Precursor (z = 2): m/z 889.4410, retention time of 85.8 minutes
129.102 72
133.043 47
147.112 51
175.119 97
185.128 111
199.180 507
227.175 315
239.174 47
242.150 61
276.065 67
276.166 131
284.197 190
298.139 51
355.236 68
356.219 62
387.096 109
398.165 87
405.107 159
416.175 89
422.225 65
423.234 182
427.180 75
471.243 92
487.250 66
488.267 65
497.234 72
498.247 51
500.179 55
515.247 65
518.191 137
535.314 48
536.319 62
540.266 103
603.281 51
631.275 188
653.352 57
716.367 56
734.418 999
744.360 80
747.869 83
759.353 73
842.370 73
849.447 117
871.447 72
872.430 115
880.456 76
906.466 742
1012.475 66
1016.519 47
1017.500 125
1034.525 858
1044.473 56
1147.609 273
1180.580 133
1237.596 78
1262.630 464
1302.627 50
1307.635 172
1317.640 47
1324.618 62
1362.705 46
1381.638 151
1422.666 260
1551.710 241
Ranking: {"LIEDC(+57.02)IQGDPTLFTR": 0.99}
Modified residues: carbamidomethylation on C5
Bonds covered: 12 of 14
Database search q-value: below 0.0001
Protein match: Glucose-6-phosphate 1-dehydrogenase (zwf, A0A139KYW3)
Measured neutral mass: 1776.867 Da
Annotation:
m/z 133.04: Imm-C(cam)
m/z 175.12: y1
m/z 199.18: a2
m/z 227.18: b2
m/z 242.15: internal-IQ
m/z 276.07: internal-DC(+57.02)
m/z 276.17: y2
m/z 356.22: b3
m/z 387.10: internal-EDC(+57.02)-H2O
m/z 398.17: internal-QGDP
m/z 405.11: internal-EDC(+57.02)
m/z 423.23: y3
m/z 471.24: b4
m/z 518.19: internal-IEDC(+57.02)
m/z 536.32: y4
m/z 603.28: a5
m/z 631.28: b5
m/z 716.37: a6
m/z 734.42: y6
m/z 744.36: b6
m/z 849.45: y7
m/z 906.47: y8
m/z 1016.52: y9-H2O
m/z 1017.50: y9-NH3
m/z 1034.53: y9
m/z 1044.47: b9
m/z 1147.61: y10
m/z 1307.64: y11
m/z 1422.67: y12
m/z 1551.71: y13

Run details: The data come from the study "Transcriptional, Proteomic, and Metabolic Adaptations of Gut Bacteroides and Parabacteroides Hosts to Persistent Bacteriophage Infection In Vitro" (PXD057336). The digesting enzyme was trypsin. Spectra were acquired by HCD fragmentation; the instrument was Orbitrap Exploris 480.